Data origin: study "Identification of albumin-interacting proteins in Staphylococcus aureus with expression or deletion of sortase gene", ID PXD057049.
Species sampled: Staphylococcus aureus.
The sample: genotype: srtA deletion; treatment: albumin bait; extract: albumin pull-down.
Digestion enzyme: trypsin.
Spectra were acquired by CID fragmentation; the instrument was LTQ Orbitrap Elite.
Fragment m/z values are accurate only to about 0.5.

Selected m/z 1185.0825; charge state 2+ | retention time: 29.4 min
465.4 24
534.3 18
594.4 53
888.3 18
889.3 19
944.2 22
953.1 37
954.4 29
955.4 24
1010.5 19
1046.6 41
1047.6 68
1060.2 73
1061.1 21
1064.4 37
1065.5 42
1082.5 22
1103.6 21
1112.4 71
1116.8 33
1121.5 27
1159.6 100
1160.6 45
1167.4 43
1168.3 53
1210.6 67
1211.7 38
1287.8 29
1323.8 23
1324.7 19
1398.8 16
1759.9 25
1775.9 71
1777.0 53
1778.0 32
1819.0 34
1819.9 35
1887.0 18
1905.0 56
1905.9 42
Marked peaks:
mz,ion
465.4,b4+
534.3,y4-NH3+
594.4,b5+
888.3,y14++
944.2,y15-H2O++
953.1,y15++
954.4,y7+
1010.5,y16++
1046.6,b9+
1047.6,b17++
1060.2,y17++
1065.5,y8-NH3+
1082.5,y8+
1112.4,b18++
1116.8,y18++
1159.6,b10+
1160.6,b10+ 13C
1210.6,y9+
1211.7,y9+ 13C
1287.8,b11+
1323.8,y10+
1324.7,y10+ 13C
1398.8,b12-NH3+
1775.9,y14+
1777.0,y14+ 13C
1819.0,b15+
1819.9,b15+ 13C
1887.0,y15-H2O+
1905.0,y15+
1905.9,y15+ 13C
Peptide call: HLVDEPQNLIKQNC(+71.04)DQFEK (confidence 0.70); alternatively other (confidence 0.30)